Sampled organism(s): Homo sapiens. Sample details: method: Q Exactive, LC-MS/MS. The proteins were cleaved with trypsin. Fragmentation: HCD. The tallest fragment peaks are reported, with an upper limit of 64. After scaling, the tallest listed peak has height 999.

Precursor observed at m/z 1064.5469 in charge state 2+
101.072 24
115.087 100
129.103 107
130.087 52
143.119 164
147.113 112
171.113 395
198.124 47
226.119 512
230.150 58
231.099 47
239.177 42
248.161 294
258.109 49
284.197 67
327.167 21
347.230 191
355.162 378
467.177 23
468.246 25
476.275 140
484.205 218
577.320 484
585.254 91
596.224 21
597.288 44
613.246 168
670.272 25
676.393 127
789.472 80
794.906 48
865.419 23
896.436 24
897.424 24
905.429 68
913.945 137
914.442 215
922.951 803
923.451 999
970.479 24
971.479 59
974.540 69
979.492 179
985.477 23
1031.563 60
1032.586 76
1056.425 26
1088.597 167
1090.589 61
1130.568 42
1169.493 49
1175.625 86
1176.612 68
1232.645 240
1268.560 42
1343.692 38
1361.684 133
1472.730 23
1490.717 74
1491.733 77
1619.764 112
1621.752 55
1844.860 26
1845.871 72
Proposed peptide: AVLPQEEEGSGGGQLVTEVTK
Confidence in the match: 99%
Next best: none in contention
Mods: none | Elemental formula: C90H150N24O35 | Calculated monoisotopic mass: 2127.0695 Da | Error: +4.6 ppm
Peaks accounted for: {"923.451": "y18^2+i", "922.951": "y18^2", "226.119": "int. PQ", "577.320": "y5", "171.113": "b2", "355.162": "int. PQE", "248.161": "y2", "1232.645": "y13", "484.205": "int. PQEE", "914.442": "y18-NH3^2", "347.230": "y3", "979.492": "y19^2", "613.246": "int. PQEEE", "1088.597": "y11", "143.119": "a2", "476.275": "y4", "913.945": "y18-H2O^2", "1361.684": "y14", "676.393": "y6", "1619.764": "y16", "147.113": "y1", "129.103": "y1-H2O", "1175.625": "y12", "789.472": "y7", "1491.733": "y15+i", "1490.717": "y15", "974.540": "y9", "284.197": "b3", "1031.563": "y10", "230.150": "y2-H2O", "130.087": "y1-NH3", "258.109": "int. QE", "231.099": "int. TE", "198.124": "int. PQ-CO", "1343.692": "y14-H2O", "468.246": "int. LPQE", "670.272": "int. PQEEEG", "101.072": "imm Q", "896.436": "b8", "970.479": "y19-H2O^2", "865.419": "y17-H2O^2", "1472.730": "y15-H2O"}